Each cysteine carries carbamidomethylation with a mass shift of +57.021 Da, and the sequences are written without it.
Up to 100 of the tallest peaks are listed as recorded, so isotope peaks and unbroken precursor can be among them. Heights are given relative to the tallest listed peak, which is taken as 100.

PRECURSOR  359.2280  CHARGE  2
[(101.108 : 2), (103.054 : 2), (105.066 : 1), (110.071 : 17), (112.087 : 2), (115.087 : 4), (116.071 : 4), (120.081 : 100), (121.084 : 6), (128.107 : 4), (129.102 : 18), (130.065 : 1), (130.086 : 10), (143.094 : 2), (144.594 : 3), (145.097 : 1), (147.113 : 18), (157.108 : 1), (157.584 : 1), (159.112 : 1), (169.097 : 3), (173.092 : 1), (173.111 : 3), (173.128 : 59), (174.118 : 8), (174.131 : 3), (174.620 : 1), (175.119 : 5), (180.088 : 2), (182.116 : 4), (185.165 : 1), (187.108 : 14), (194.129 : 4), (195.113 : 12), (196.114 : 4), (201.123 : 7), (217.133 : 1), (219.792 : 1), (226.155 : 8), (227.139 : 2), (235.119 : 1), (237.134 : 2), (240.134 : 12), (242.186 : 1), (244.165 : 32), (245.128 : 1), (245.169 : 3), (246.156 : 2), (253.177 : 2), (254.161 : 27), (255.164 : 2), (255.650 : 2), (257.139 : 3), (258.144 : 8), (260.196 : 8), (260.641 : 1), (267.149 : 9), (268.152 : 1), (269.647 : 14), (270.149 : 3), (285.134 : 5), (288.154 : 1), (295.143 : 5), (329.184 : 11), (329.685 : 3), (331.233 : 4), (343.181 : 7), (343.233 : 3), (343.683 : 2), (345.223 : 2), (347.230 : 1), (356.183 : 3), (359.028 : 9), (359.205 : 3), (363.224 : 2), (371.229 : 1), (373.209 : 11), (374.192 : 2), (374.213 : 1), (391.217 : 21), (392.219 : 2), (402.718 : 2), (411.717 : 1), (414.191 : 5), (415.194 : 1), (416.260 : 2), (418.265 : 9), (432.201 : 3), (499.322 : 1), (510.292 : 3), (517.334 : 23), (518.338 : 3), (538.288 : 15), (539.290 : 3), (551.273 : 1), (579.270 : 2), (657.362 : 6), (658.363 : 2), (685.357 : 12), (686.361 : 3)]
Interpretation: SIVSALK (very strong, 99%)
Mods: none | Molecular formula: C32H60N8O10 | Calculated monoisotopic mass: 716.4432 Da | Error: -2.5 ppm | Bond coverage: 5 of 6 | Protein match: Complement C5 (C5, P01031) | Residues the ladder does not order: S1-I2
Fragment annotation:
  173.128 a2
  517.334 y5
  147.113 y1
  129.102 y1-H2O
  240.134 internal-VSA-H2O
  130.086 y1-NH3
  418.265 y4
  258.144 internal-VSA
  260.196 y2
  201.123 b2
  331.233 y3
  518.338 y5 M+1
  174.131 a2 M+1
  101.108 imm(K)
  371.229 internal-IVSA
  242.186 y2-H2O
  499.322 y5-H2O

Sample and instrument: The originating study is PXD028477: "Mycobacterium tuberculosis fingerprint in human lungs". Species in the dataset: Homo sapiens and Mycobacterium tuberculosis H37Rv. Recorded for this sample: material: exhaled breath condensate; extract: total protein, trypsin digest. Protease: trypsin. The mass spectrometer was Q Exactive HF-X.